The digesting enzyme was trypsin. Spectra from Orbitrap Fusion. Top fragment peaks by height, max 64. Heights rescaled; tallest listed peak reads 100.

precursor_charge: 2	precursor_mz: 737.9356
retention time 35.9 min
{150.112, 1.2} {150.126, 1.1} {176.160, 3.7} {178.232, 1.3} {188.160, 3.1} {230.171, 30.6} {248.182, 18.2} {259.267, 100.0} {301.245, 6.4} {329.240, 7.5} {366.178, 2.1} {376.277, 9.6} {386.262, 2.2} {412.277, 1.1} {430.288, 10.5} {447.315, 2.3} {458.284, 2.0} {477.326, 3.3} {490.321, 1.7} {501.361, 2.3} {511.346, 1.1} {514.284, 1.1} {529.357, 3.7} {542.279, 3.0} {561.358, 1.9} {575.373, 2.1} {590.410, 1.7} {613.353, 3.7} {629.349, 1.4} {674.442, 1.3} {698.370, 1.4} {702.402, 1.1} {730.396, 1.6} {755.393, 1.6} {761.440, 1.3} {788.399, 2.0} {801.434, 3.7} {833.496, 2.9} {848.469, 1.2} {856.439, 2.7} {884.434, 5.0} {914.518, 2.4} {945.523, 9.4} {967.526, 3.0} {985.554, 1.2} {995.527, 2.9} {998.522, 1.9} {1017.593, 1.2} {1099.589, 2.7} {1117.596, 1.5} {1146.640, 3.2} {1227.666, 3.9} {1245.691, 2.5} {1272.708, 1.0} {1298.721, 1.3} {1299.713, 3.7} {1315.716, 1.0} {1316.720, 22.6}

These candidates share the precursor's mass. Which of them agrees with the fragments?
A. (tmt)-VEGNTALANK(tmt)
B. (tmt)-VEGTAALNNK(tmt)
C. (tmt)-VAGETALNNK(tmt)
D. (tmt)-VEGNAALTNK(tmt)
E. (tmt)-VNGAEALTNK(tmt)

A

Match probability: 99%
Fragment annotation: 376.277 (y1) | 490.321 (y2) | 561.358 (y3) | 674.442 (y4) | 1017.593 (y8) | 1146.640 (y9) | 329.240 (b1) | 458.284 (b2) | 629.349 (b4) | 730.396 (b5) | 801.434 (b6) | 914.518 (b7) | 985.554 (b8) | 1099.589 (b9) | 301.245 (a1) | 430.288 (a2) | 702.402 (a5) | 230.171 (tag ion)